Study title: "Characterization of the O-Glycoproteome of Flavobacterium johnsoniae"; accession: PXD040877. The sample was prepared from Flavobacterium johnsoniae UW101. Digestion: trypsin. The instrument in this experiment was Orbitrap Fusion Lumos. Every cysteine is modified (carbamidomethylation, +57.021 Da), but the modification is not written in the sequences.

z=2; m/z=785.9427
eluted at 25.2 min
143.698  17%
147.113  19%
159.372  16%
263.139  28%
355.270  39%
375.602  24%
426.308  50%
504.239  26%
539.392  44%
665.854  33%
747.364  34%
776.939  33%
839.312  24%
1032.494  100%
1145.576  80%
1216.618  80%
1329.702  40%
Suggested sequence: KLIALGIDKDGENGK
Probability correct: 99%
Next best: none
Mods: none
Calculated mass: 1569.8726 Da
Precursor mass error: -1.1 ppm
Matched intensity: 79%
Protein match: Secretion system C-terminal sorting domain-containing protein (Fjoh_1188, A5FKP5)
Protein positions: 282-296
Taxon: Flavobacterium johnsoniae
Precursor neutral mass: 1569.871 Da
Order taken from the database: K1-L2, G6-D8, K9-D10, G11-G14
Marked peaks:
147.113,y1
355.270,b3
426.308,b4
504.239,y5
539.392,b5
747.364,y7
776.939,prec-H2O(2+)
1032.494,y10
1145.576,y11
1216.618,y12
1329.702,y13